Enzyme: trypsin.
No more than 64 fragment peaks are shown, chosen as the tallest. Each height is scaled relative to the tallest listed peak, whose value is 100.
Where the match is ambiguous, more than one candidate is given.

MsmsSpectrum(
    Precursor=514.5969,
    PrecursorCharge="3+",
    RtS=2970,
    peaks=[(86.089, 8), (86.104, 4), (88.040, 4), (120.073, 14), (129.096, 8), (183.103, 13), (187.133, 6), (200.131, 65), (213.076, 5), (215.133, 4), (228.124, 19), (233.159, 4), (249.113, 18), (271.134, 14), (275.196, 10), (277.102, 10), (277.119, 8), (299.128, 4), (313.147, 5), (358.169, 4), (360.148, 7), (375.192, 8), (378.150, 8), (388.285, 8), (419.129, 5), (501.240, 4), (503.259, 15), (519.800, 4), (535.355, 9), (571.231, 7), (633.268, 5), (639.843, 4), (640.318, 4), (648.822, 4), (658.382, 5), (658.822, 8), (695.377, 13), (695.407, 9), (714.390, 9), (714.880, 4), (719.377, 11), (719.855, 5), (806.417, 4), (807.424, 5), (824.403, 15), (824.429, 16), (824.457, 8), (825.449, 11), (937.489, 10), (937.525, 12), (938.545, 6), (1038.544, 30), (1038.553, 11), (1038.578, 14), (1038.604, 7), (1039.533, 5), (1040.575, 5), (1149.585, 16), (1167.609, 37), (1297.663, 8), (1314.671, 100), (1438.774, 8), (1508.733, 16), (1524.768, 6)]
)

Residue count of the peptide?
Number of residues: 12.

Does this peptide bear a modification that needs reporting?
Yes. What should be reported: carbamidomethylation on C8.

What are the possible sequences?
1) NLFETIEC[Carbamidomethyl]FLKK (almost certain, 99%)

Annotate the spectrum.
- b3-NH3, 358.169
- y3, 388.285
- y4, 535.355
- y11++, 714.390
- y6-H2O, 806.417
- y6, 824.429
- y7, 937.525
- y8, 1038.578
- y9-H2O, 1149.585
- y9, 1167.609
- y10-NH3, 1297.663
- y10, 1314.671

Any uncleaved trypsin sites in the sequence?
missed=1; after K11.

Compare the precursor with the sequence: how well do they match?
Since the calculated m/z is 514.6059, the error works out to -17.5 ppm.

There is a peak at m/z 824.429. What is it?
For m/z 824.429, the assignment is y6: the last 6 residues (ECFLKK), charge 1+.